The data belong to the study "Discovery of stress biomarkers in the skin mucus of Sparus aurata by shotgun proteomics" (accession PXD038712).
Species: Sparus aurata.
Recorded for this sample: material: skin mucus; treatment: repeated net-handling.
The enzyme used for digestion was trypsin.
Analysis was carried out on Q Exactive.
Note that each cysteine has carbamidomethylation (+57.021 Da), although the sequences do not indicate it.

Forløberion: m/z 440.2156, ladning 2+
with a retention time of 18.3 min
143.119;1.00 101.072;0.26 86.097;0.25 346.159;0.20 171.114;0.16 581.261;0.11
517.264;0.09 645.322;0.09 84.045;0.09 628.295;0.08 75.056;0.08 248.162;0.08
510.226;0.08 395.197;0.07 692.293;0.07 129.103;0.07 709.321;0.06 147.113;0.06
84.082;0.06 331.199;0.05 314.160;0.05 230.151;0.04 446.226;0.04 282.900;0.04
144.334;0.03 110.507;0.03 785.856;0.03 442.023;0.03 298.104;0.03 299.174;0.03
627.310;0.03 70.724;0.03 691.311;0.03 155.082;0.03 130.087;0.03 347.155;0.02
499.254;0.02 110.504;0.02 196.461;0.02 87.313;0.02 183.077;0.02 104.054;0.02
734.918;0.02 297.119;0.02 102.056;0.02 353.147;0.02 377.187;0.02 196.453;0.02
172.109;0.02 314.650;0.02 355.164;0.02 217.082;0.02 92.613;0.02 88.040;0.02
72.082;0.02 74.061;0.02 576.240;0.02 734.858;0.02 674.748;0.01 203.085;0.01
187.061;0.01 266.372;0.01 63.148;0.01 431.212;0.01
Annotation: y1 = 147.113 | y2 = 248.162 | y3 = 395.197 | y4 = 510.226 | y5 = 581.261 | y6 = 709.321 | y6^2 = 355.164 | b2 = 171.114 | b3 = 299.174 | y1-H2O = 129.103 | y1-NH3 = 130.087 | y2-H2O = 230.151 | y3-CH4SO = 331.199 | y3-H2O = 377.187 | y4-CH4SO = 446.226 | y5-CH4SO = 517.264 | y6-CH4SO = 645.322 | y6-H2O = 691.311 | y6-NH3 = 692.293 | y6-H2O^2 = 346.159 | a2 = 143.119 | precursor-H2O^2 = 431.212 | imm(T) = 74.061 | imm(Q-NH3) = 84.045 | imm(K-NH3) = 84.082 | imm(L/I) = 86.097 | imm(D) = 88.040 | imm(Q) = 101.072 | imm(M) = 104.054
Matches:
1. GIQADM[Oxidation]TK [99%]
Chemical formula: C35H62N10O14S; Monoisotopic mass: 878.4168 Da; Precursor error: -0.1 ppm; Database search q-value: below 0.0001; From protein: Caveolae associated protein 2b (A0A671YW72); Species: Sparus aurata; Observed mass: 878.417 Da